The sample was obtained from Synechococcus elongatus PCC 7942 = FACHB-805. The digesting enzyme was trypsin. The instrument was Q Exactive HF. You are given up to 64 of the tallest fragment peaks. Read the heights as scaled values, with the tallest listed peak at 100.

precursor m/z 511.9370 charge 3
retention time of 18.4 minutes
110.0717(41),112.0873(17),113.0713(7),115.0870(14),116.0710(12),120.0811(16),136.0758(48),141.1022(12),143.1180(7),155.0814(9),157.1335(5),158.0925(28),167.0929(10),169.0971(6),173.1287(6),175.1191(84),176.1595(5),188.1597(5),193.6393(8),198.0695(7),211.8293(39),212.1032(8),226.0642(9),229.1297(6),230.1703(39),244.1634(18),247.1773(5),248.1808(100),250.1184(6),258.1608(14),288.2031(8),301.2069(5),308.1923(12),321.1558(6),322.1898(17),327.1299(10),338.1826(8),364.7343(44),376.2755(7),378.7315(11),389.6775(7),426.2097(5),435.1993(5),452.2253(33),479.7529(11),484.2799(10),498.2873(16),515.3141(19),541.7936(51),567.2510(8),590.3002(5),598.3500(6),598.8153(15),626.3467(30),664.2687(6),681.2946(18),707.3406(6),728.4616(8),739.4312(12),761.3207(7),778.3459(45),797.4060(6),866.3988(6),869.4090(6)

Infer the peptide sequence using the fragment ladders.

The precursor has m/z 511.9370 and charge 3+, which gives a neutral mass of 1532.789 Da.

Reading from the C-terminal end, the y series starts at water plus a proton (19.018):
y1 175.1191: +156.1013 = R
y2 338.1826: +163.0635 = Y
y3 452.2253: +114.0427 = N
y4 567.2510: +115.0257 = D
y5 681.2946: +114.0436 = N
y6 778.3459: +97.0513 = P
Beyond the last y ion, up to the whole peptide (MH+): 755.45 = a gap (residues unknown)

The steps fix [755.45 Da]PNDNYR, where a mass stands for residues that they leave open.

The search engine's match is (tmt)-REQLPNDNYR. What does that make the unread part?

(tmt)-REQL accounts for the 755.45 gap (calc. 755.449).
Whole peptide: calculated 1532.790 Da, measured 1532.789.

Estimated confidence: 99%
Matched peaks: y1 +R at 175.1191 | y2 +Y at 338.1826 | y3 +N at 452.2253 | y4 +D at 567.2510 | y5 +N at 681.2946 | y6 +P at 778.3459 | y6++ at 389.6775 | b1++ +(tmt)-R at 193.6393 | b2 +E at 515.3141 | b2++ at 258.1608 | b3++ +Q at 322.1898 | b4++ +L at 378.7315 | b6++ +PN at 484.2799 | b7++ +D at 541.7936 | b8++ +N at 598.8153 | y1-NH3 at 158.0925 | y2-NH3 at 321.1558 | y3-NH3 at 435.1993 | y5-NH3 at 664.2687 | y6-NH3 at 761.3207 | b2-NH3 at 498.2873 | b3-NH3 at 626.3467 | b4-NH3 at 739.4312 | b8-NH3++ at 590.3002 | internal-PN at 212.1032 | internal-PND at 327.1299 | imm R-NH3 at 112.0873 | imm Y at 136.0758 | whole tag at 230.1703